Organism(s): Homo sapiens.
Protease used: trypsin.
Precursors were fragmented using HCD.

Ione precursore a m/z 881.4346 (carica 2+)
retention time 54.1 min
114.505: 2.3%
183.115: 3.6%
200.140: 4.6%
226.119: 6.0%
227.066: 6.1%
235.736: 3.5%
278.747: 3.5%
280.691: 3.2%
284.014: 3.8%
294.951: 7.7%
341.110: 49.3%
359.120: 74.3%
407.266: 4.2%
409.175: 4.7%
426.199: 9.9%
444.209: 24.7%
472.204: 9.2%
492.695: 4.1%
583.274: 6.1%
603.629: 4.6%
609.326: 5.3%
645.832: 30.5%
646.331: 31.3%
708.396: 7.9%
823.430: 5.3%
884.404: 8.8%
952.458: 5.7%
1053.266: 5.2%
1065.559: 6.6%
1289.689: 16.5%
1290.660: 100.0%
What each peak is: 407.266 y3; 609.326 y5; 708.396 y6; 823.430 y7; 952.458 y8; 1065.559 y9; 1290.660 y11; 645.832 y11^2; 359.120 b3; 472.204 b4; 227.066 b2-H2O; 341.110 b3-H2O; 444.209 a4; 226.119 internal PQ; 583.274 internal PQLED; 646.331 y11^2 iso1
Suggested sequence: EDNIPQLEDVSN(deam)FLK [99%]
Mods: deamidation on N12
Formula: C77H120N18O29
Error: +4.4 ppm
Bond coverage: 8 of 14
Observed mass: 1760.855 Da